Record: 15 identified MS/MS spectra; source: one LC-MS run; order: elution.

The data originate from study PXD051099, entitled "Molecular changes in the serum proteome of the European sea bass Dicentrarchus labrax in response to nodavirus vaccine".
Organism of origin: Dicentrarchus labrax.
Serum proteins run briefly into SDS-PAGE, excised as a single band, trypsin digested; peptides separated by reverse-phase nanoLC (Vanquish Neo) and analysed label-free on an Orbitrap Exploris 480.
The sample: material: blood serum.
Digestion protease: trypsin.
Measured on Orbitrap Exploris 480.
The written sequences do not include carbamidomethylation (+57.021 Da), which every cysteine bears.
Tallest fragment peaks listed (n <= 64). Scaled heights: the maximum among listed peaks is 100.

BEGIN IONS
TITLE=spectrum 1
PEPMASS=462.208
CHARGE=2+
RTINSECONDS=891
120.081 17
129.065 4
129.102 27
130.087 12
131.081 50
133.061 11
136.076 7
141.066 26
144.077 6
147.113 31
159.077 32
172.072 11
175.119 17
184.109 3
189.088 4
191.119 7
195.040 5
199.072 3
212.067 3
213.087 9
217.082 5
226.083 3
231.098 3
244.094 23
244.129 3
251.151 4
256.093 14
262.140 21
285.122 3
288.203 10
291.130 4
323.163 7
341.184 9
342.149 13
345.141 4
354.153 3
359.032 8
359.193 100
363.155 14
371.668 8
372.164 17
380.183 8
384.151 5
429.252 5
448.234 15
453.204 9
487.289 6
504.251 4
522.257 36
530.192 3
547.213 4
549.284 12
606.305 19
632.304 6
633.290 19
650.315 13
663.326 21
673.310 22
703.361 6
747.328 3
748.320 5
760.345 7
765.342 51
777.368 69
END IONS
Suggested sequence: GTDQYPDK [0.99]
PTMs: none
Chemical formula: C39H58N10O16
Neutral mass: 922.401 Da
Peak identities:
147.113: y1+ +K
262.140: y2+ +D
359.193: y3+ +P
522.257: y4+ +Y
650.315: y5+ +Q
765.342: y6+ +D
159.077: b2+ +GT
129.102: y1-H2O+
130.087: y1-NH3+
244.129: y2-H2O+
341.184: y3-H2O+
504.251: y4-H2O+
632.304: y5-H2O+
633.290: y5-NH3+
747.328: y6-H2O+
748.320: y6-NH3+
141.066: b2-H2O+
256.093: b3-H2O+
384.151: b4-H2O+
547.213: b5-H2O+
131.081: a2+
453.204: precursor-H2O++
189.088: TD-CO internal
199.072: TD-H2O internal
213.087: PD internal
217.082: TD internal
244.094: DQ internal
345.141: TDQ internal
136.076: imm(Y)

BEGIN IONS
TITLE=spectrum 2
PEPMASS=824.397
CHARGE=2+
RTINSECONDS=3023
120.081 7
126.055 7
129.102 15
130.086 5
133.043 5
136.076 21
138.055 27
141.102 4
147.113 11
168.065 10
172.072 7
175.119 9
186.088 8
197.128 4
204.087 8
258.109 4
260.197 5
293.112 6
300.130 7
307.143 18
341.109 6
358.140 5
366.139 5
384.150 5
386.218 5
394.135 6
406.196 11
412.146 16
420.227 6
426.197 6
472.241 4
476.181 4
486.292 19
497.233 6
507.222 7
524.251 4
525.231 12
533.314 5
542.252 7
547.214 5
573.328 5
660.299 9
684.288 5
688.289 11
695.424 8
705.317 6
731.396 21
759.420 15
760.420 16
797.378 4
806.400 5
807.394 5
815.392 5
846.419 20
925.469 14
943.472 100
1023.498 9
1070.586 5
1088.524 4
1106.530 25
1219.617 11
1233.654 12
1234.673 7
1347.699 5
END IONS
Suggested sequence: GNEGALYPDGTSPELK [0.99]
PTMs: none
Chemical formula: C71H110N18O27
Taxon: Dicentrarchus labrax
Neutral mass: 1646.779 Da
Peak identities:
147.113: y1+ +K
260.197: y2+ +L
486.292: y4+ +PE
573.328: y5+ +S
731.396: y7+ +GT
846.419: y8+ +D
943.472: y9+ +P
472.241: y9++
1106.530: y10+ +Y
1219.617: y11+ +L
1347.699: y13+ +GA
172.072: b2+ +GN
358.140: b4+ +EG
542.252: b6+ +AL
705.317: b7+ +Y
129.102: y1-H2O+
130.086: y1-NH3+
925.469: y9-H2O+
1088.524: y10-H2O+
341.109: b4-NH3+
412.146: b5-NH3+
524.251: b6-H2O+
525.231: b6-NH3+
688.289: b7-NH3+
815.392: precursor-H2O++
258.109: EGA internal
136.076: imm(Y)

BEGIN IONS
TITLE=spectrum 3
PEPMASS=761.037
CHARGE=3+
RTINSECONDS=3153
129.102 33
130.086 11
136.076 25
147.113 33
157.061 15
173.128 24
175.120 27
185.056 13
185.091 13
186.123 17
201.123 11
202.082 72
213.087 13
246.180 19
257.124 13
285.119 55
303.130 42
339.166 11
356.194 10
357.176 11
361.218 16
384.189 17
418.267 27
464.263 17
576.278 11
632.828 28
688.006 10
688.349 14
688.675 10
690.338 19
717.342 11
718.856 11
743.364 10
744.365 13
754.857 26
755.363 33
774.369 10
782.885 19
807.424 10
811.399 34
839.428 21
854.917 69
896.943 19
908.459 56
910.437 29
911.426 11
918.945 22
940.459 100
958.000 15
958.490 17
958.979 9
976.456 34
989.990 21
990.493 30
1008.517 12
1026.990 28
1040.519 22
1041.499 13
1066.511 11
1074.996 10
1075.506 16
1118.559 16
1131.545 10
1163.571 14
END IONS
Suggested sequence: SNTVSDLQQLEERM[Oxidation]TDTAVK [0.99]
PTMs: oxidation on M14
Chemical formula: C92H157N27O38S
Taxon: Dicentrarchus labrax
Neutral mass: 2280.089 Da
Peak identities:
147.113: y1+ +K
246.180: y2+ +V
418.267: y4+ +TA
1066.511: y9+
718.856: y12++ +QLE
782.885: y13++ +Q
839.428: y14++ +L
896.943: y15++ +D
940.459: y16++ +S
989.990: y17++ +V
1040.519: y18++ +T
202.082: b2+ +SN
303.130: b3+ +T
717.342: b7+
129.102: y1-H2O+
130.086: y1-NH3+
201.123: y4-NH3++
774.369: y13-NH3++
807.424: y14-CH4SO++
908.459: y16-CH4SO++
1008.517: y18-CH4SO++
185.056: b2-NH3+
285.119: b3-H2O+
384.189: b4-H2O+
755.363: precursor-NH3+++
257.124: QQ internal
357.176: DLQ internal
990.493: y17++ M+1

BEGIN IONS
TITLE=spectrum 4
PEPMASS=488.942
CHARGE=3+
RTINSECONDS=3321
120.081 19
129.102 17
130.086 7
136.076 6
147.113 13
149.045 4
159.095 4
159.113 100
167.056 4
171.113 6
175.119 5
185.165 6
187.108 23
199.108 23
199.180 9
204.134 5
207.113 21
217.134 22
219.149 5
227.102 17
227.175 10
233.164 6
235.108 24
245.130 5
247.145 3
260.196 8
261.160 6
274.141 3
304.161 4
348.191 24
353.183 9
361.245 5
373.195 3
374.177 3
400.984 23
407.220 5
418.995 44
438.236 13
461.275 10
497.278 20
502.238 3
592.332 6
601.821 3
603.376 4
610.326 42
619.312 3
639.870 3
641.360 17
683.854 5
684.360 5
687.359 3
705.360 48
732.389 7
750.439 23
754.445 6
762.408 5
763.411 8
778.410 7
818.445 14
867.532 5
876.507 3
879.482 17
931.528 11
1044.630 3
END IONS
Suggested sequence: SVSFIIIPM[Oxidation]KEGK [0.99]
PTMs: oxidation on M9
Chemical formula: C67H113N15O19S
Taxon: Dicentrarchus labrax
Neutral mass: 1463.804 Da
Peak identities:
147.113: y1+ +K
204.134: y2+ +G
461.275: y4+ +KE
705.360: y6+ +PM[Oxidation]
353.183: y6++
818.445: y7+ +I
931.528: y8+ +I
187.108: b2+ +SV
274.141: b3+ +S
129.102: y1-H2O+
130.086: y1-NH3+
641.360: y6-CH4SO+
754.445: y7-CH4SO+
867.532: y8-CH4SO+
159.113: a2+
348.191: SFI internal
120.081: imm(F)

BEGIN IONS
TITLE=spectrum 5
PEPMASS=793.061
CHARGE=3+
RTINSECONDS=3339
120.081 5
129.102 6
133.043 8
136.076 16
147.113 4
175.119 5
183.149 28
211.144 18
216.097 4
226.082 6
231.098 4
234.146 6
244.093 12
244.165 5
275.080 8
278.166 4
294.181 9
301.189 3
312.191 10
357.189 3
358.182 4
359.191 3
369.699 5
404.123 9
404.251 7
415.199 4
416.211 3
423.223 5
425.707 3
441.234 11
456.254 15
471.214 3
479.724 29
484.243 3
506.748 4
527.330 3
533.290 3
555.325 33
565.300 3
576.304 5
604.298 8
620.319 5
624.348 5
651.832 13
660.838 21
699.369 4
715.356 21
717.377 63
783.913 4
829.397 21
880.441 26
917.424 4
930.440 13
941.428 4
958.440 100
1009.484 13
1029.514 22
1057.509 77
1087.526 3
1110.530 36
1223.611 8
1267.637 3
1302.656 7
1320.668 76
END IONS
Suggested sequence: RAEVVCNEVPLTEYPSEGLSK [0.99]
PTMs: only the fixed ones
Chemical formula: C102H165N27O36S
Taxon: Dicentrarchus labrax
Neutral mass: 2376.161 Da
Peak identities:
147.113: y1+ +K
234.146: y2+ +S
404.251: y4+ +GL
533.290: y5+ +E
620.319: y6+ +S
717.377: y7+ +P
359.191: y7++
880.441: y8+ +Y
1009.484: y9+ +E
1110.530: y10+ +T
1223.611: y11+ +L
1320.668: y12+ +P
660.838: y12++
357.189: b3+ +RAE
456.254: b4+ +V
555.325: b5+ +V
278.166: b5++
715.356: b6+ +C
358.182: b6++
829.397: b7+ +N
415.199: b7++
958.440: b8+ +E
479.724: b8++
1057.509: b9+ +V
1267.637: b11+ +PL
129.102: y1-H2O+
699.369: y7-H2O+
1302.656: y12-H2O+
651.832: y12-H2O++
471.214: b8-NH3++
527.330: a5+
930.440: a8+
1029.514: a9+
183.149: PL-CO internal
211.144: PL internal
216.097: NE-CO internal
226.082: NE-H2O internal
231.098: TE internal
244.093: NE internal
275.080: CN internal
294.181: PLT-H2O internal
312.191: PLT internal
404.123: CNE internal
441.234: PLTE internal
484.243: PSEGL internal
604.298: PLTEY internal
133.043: imm(C(cam))
136.076: imm(Y)

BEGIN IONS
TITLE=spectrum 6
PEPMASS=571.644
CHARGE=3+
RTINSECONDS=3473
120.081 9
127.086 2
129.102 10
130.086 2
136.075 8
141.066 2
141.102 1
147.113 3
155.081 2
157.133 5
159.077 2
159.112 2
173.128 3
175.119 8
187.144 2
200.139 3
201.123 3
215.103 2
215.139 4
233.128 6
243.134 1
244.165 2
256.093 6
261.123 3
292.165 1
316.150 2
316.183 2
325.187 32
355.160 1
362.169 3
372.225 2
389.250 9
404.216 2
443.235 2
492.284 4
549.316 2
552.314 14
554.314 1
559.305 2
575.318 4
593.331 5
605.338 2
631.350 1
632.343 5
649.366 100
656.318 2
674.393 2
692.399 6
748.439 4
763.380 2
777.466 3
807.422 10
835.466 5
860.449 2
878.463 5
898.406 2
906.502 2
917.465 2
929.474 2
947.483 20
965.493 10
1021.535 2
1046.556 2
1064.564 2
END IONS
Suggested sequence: KYSITVDASVPYTIR [0.99]
PTMs: none
Chemical formula: C78H125N19O24
Taxon: Dicentrarchus labrax
Neutral mass: 1711.910 Da
Peak identities:
175.119: y1+ +R
389.250: y3+ +TI
552.314: y4+ +Y
649.366: y5+ +P
325.187: y5++
748.439: y6+ +V
835.466: y7+ +S
906.502: y8+ +A
1021.535: y9+ +D
292.165: b2+ +KY
492.284: b4+ +SI
593.331: b5+ +T
692.399: b6+ +V
807.422: b7+ +D
404.216: b7++
878.463: b8+ +A
965.493: b9+ +S
1064.564: b10+ +V
372.225: y3-NH3+
631.350: y5-H2O+
632.343: y5-NH3+
316.183: y5-H2O++
362.169: b3-NH3+
575.318: b5-H2O+
674.393: b6-H2O+
860.449: b8-H2O+
947.483: b9-H2O+
1046.556: b10-H2O+
141.066: AS-H2O internal
159.077: AS internal
173.128: SI-CO internal
187.144: IT-CO internal
201.123: SI internal
215.103: VD internal
215.139: IT internal
233.128: PY-CO internal
261.123: PY internal
316.150: TVD internal
136.075: imm(Y)

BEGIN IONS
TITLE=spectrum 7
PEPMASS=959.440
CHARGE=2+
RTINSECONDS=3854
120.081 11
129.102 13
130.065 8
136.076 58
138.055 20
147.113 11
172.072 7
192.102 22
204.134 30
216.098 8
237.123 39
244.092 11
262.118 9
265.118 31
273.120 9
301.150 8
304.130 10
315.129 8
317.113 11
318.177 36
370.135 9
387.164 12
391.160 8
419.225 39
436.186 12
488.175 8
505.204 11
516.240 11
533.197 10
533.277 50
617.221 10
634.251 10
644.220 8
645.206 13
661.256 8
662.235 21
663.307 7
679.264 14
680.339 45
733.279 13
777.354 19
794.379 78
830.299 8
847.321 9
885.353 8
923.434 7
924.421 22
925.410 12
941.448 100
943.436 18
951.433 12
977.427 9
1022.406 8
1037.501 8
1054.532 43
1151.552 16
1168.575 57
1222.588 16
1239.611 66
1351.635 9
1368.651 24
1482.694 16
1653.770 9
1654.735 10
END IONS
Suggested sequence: YTGNNEANLFNFNTNGK [0.99]
PTMs: none
Chemical formula: C83H120N24O29
Neutral mass: 1916.865 Da
Peak identities:
147.113: y1+ +K
204.134: y2+ +G
318.177: y3+ +N
419.225: y4+ +T
680.339: y6+ +FN
794.379: y7+ +N
941.448: y8+ +F
1054.532: y9+ +L
1168.575: y10+ +N
1239.611: y11+ +A
1368.651: y12+ +E
1482.694: y13+ +N
1653.770: y15+ +GN
265.118: b2+ +YT
436.186: b4+ +GN
679.264: b6+ +NE
977.427: b9+ +ANL
129.102: y1-H2O+
301.150: y3-NH3+
516.240: y5-NH3+
663.307: y6-NH3+
777.354: y7-NH3+
923.434: y8-H2O+
924.421: y8-NH3+
1037.501: y9-NH3+
1151.552: y10-NH3+
1222.588: y11-NH3+
1351.635: y12-NH3+
304.130: b3-H2O+
533.197: b5-NH3+
661.256: b6-H2O+
662.235: b6-NH3+
733.279: b7-NH3+
847.321: b8-NH3+
237.123: a2+
172.072: GN internal
216.098: NT internal
244.092: NE internal
262.118: FN internal
273.120: TGN internal
315.129: NEA internal
387.164: TGNN internal
120.081: imm(F)
136.076: imm(Y)

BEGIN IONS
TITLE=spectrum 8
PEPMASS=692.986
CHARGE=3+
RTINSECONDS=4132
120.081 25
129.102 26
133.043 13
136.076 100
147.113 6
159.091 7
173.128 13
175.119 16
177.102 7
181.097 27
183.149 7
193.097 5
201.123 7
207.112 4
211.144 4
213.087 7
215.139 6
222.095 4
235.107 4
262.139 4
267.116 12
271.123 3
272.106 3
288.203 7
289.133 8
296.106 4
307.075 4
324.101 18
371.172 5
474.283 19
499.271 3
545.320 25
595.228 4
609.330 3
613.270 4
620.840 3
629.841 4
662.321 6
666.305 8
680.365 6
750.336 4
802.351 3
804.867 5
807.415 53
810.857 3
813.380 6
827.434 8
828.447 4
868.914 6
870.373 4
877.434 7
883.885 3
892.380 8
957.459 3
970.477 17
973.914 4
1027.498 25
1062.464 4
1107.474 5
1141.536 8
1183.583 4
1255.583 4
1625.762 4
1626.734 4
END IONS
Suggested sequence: YCKPLCNNGYDFAWLR [0.99]
PTMs: only the fixed ones
Chemical formula: C94H133N25O25S2
Taxon: Dicentrarchus labrax
Neutral mass: 2075.936 Da
Peak identities:
175.119: y1+ +R
288.203: y2+ +L
474.283: y3+ +W
545.320: y4+ +A
807.415: y6+ +DF
970.477: y7+ +Y
1027.498: y8+ +G
1141.536: y9+ +N
1255.583: y10+ +N
1625.762: y13+ +PLC
813.380: y13++
877.434: y14++ +K
324.101: b2+ +YC
1107.474: b9+
804.867: y13-NH3++
868.914: y14-NH3++
296.106: a2+
183.149: PL-CO internal
211.144: PL internal
289.133: CK internal
371.172: PLC internal
499.271: CKPL internal
120.081: imm(F)
133.043: imm(C(cam))
136.076: imm(Y)
159.091: imm(W)

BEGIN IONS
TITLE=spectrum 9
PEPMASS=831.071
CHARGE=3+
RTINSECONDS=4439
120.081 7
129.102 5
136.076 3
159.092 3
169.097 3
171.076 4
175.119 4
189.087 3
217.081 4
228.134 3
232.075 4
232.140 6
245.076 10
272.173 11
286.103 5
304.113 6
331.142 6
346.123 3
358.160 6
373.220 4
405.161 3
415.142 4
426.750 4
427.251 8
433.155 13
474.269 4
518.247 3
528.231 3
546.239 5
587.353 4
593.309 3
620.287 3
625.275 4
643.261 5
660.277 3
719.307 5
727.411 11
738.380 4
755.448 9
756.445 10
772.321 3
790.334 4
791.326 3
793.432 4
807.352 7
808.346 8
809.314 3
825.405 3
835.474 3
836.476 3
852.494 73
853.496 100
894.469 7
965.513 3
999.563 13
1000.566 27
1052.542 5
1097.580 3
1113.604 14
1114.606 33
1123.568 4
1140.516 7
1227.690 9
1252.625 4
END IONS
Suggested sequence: HASTVELSEEGVEASATTVVTSMR [0.90]
PTMs: none
Chemical formula: C102H171N29O41S
Taxon: Dicentrarchus labrax
Neutral mass: 2490.191 Da
Peak identities:
175.119: y1+ +R
593.309: y5+
793.432: y7+ +TV
894.469: y8+ +T
965.513: y9+ +A
1052.542: y10+ +S
1123.568: y11+ +A
1252.625: y12+ +E
738.380: b7+
825.405: b8+ +S
1140.516: b11+ +EEG
620.287: b12++ +V
Further peaks fit a co-eluting peptide: STDELNFPPALTTPR, 2+, precursor 829.92. Ions: b2+ 189.087, y2+ 272.173, b3+ 304.113, y3+ 373.220, b4+ 433.155, y4+ 474.269, b5+ 546.239, y5+ 587.353, b7+ 807.352, y8+ 852.494, y9+ 999.563, y10+ 1113.604

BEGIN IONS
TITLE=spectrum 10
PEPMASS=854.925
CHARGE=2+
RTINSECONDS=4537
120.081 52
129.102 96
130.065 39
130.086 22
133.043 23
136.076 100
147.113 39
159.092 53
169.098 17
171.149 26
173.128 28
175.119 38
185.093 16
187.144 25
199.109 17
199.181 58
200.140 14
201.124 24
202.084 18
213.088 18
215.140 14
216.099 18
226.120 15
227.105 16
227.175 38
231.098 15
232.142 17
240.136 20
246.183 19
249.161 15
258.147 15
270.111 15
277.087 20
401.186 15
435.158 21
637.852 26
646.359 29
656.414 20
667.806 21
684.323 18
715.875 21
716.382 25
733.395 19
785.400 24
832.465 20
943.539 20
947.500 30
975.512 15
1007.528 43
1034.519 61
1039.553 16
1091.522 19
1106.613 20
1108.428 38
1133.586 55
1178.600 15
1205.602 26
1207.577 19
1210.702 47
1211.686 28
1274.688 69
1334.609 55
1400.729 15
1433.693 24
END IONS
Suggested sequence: M[Oxidation]EGTPAVGM[Oxidation]FPLTLGR [0.90]
PTMs: oxidation on M1 and oxidation on M9
Chemical formula: C74H121N19O23S2
Taxon: Dicentrarchus labrax
Neutral mass: 1707.835 Da
Peak identities:
175.119: y1+ +R
232.142: y2+ +G
656.414: y6+
1007.528: y9+ +GM[Oxidation]F
1106.613: y10+ +V
1274.688: y12+ +PA
637.852: y12++
277.087: b2+ +M[Oxidation]E
435.158: b4+ +GT
943.539: y9-CH4SO+
1210.702: y12-CH4SO+
213.088: b2-CH4SO+
270.111: b3-CH4SO+
120.081: imm(F)

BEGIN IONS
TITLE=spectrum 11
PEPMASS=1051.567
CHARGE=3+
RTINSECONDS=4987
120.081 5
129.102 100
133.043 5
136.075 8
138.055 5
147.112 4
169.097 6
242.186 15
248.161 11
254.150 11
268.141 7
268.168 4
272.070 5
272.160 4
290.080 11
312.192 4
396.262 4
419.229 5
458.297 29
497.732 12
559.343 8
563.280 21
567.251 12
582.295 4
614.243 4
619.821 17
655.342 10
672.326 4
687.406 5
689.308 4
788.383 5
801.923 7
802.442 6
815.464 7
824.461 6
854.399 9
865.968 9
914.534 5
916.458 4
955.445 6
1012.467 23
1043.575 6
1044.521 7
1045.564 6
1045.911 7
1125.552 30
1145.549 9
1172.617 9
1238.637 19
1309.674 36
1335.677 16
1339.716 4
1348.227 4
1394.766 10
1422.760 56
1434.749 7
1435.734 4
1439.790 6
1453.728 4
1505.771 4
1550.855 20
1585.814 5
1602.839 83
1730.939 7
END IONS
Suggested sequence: [Gln->pyro-Glu]-QRPSDTSVTGILALKPAVYEEVQQTPITK [0.99]
PTMs: cyclisation to pyroglutamate on the N-terminus
Chemical formula: C140H230N36O46
Taxon: Dicentrarchus labrax
Neutral mass: 3151.679 Da
Peak identities:
147.112: y1+ +K
248.161: y2+ +T
458.297: y4+ +PI
559.343: y5+ +T
687.406: y6+ +Q
815.464: y7+ +Q
914.534: y8+ +V
1043.575: y9+ +E
1172.617: y10+ +E
1335.677: y11+ +Y
1434.749: y12+ +V
1505.771: y13+ +A
1602.839: y14+ +P
801.923: y14++
1730.939: y15+ +K
865.968: y15++
1394.766: y26++
268.141: b2+ +[Gln->pyro-Glu]-QR
567.251: b5+ +PSD
854.399: b8+ +TSV
955.445: b9+ +T
1012.467: b10+ +G
1125.552: b11+ +I
563.280: b11++
1238.637: b12+ +L
619.821: b12++
1309.674: b13+ +A
655.342: b13++
1422.760: b14+ +L
1550.855: b15+ +K
824.461: b16++ +P
129.102: y1-H2O+
1585.814: y14-NH3+
497.732: b10-H2O++
1045.564: precursor-H2O+++
169.097: PA internal
242.186: LK internal
254.150: TGI-H2O internal
268.168: PAV internal
272.160: TGI internal
312.192: TPI internal
396.262: KPAV internal
136.075: imm(Y)

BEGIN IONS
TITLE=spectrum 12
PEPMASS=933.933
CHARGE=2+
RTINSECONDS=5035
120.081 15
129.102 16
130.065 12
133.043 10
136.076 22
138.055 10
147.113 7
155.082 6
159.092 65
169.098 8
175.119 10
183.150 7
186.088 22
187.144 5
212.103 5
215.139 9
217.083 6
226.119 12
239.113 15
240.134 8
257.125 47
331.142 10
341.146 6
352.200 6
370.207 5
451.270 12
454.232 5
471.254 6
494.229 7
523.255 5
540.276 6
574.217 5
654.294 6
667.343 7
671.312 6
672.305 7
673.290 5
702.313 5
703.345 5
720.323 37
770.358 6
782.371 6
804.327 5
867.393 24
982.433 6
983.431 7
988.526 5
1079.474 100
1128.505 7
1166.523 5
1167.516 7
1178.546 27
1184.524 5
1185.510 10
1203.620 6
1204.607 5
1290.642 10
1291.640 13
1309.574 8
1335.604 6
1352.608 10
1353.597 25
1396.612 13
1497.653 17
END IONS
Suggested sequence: ANALTSMVPDFPESMEK [0.99]
PTMs: none
Chemical formula: C80H127N19O28S2
Taxon: Dicentrarchus labrax
Neutral mass: 1865.851 Da
Peak identities:
147.113: y1+ +K
494.229: y4+ +SME
720.323: y6+ +PE
867.393: y7+ +F
982.433: y8+ +D
1079.474: y9+ +P
1178.546: y10+ +V
1309.574: y11+ +M
1396.612: y12+ +S
1497.653: y13+ +T
186.088: b2+ +AN
257.125: b3+ +A
370.207: b4+ +L
471.254: b5+ +T
129.102: y1-H2O+
702.313: y6-H2O+
239.113: b3-H2O+
352.200: b4-H2O+
454.232: b5-NH3+
540.276: b6-H2O+
671.312: b7-H2O+
672.305: b7-NH3+
187.144: LT-CO internal
215.139: LT internal
217.083: ES internal
574.217: PESME internal
120.081: imm(F)
983.431: y8+ M+1
Further peaks fit a co-eluting peptide: AVCMLSNTTAIAEAWAR, 2+, precursor 932.96. Ions: y1+ 175.119, b3+ 331.142, y9+ 988.526, y11+ 1203.620, y12+ 1290.642

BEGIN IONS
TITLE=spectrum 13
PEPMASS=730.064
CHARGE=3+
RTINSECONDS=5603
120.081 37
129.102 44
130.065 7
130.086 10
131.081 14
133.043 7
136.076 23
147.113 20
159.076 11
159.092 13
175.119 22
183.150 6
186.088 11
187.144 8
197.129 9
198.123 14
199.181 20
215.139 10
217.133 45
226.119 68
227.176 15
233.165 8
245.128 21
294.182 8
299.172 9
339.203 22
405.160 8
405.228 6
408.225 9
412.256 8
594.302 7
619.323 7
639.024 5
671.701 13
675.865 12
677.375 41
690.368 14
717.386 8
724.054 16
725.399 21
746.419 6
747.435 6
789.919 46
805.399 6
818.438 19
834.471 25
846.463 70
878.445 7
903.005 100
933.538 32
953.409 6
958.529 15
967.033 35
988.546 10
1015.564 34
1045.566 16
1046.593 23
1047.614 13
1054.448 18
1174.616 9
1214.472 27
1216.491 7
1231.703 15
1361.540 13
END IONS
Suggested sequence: GTPQLLEVILYRDGVEVMR [0.99]
PTMs: none
Chemical formula: C97H162N26O29S
Taxon: Dicentrarchus labrax
Neutral mass: 2187.170 Da
Peak identities:
175.119: y1+ +R
405.228: y3+ +VM
690.368: y6+ +GVE
619.323: y10++
675.865: y11++ +I
725.399: y12++ +V
789.919: y13++ +E
846.463: y14++ +L
903.005: y15++ +L
967.033: y16++ +Q
1015.564: y17++ +P
677.375: y17+++
159.076: b2+ +GT
958.529: y16-NH3++
933.538: b9-H2O+
1047.614: b10-NH3+
131.081: a2+
198.123: PQ-CO internal
199.181: LL-CO internal
226.119: PQ internal
227.176: LL internal
339.203: PQL internal
136.076: imm(Y)

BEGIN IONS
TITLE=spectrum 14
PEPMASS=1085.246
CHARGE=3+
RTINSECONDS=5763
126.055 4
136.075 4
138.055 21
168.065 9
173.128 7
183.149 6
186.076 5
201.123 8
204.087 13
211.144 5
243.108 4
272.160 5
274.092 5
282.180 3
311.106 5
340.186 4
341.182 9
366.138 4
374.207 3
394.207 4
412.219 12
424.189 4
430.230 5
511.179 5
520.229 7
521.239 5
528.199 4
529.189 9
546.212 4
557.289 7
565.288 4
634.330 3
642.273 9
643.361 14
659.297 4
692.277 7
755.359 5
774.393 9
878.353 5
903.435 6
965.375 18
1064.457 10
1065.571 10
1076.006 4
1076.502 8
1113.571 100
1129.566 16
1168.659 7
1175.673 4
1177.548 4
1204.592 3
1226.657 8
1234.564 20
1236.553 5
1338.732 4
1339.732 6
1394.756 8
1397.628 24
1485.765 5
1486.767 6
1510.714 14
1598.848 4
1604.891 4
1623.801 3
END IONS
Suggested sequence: SIASAPALIKSEPEPIYM[Oxidation]LIPLEMPSANVR [0.90]
PTMs: oxidation on M18
Chemical formula: C146H241N35O44S2
Taxon: Dicentrarchus labrax
Neutral mass: 3252.716 Da
Peak identities:
774.393: y7+
903.435: y8+ +E
1113.571: y10+ +PL
557.289: y10++
1226.657: y11+ +I
1339.732: y12+ +L
1486.767: y13+ +M[Oxidation]
201.123: b2+ +SI
272.160: b3+ +A
430.230: b5+ +SA
1168.659: b12+
1394.756: b14+ +PE
1604.891: b16+ +PI
341.182: b4-H2O+
412.219: b5-H2O+
173.128: a2+
183.149: PI-CO internal
211.144: PI internal
282.180: PAL internal
311.106: YM[Oxidation] internal
340.186: EPI internal
374.207: PIY internal
424.189: IYM[Oxidation] internal
521.239: PIYM[Oxidation] internal
634.330: PIYM[Oxidation]L internal
136.075: imm(Y)
Further peaks fit a co-eluting peptide: QNSTDIIYGLVSWGDQCGR, 2+, precursor 1085.01. Ions: b2+ 243.108, y4+ 520.229, b5+ 546.212, b6+ 659.297, y6+ 692.277, y7+ 878.353, y9+ 1064.457, y10+ 1177.548, y11+ 1234.564, y12+ 1397.628, y13+ 1510.714, y14+ 1623.801

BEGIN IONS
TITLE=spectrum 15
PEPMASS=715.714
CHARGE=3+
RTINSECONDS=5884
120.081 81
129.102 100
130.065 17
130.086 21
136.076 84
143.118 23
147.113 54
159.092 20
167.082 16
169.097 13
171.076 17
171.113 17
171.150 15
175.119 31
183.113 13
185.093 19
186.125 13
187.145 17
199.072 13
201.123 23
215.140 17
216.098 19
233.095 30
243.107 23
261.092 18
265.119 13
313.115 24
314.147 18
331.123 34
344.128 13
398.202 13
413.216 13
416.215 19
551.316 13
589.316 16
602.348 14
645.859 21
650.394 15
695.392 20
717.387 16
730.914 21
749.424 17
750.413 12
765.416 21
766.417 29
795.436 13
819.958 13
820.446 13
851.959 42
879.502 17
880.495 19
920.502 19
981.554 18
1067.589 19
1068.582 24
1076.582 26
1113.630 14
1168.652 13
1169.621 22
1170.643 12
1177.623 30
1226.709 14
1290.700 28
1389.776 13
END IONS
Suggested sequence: GGTNINQAVLTGVEM[Oxidation]LLKDR [0.90]
PTMs: oxidation on M15
Chemical formula: C90H157N27O31S
Neutral mass: 2144.120 Da
Peak identities:
175.119: y1+ +R
1076.582: y9+
1177.623: y10+ +T
589.316: y10++
1290.700: y11+ +L
645.859: y11++
1389.776: y12+ +V
695.392: y12++
730.914: y13++ +A
851.959: y15++ +NQ
216.098: b3+ +GGT
1113.630: y10-CH4SO+
1226.709: y11-CH4SO+
819.958: y15-CH4SO++
313.115: b4-NH3+
314.147: NQA internal
413.216: NQAV internal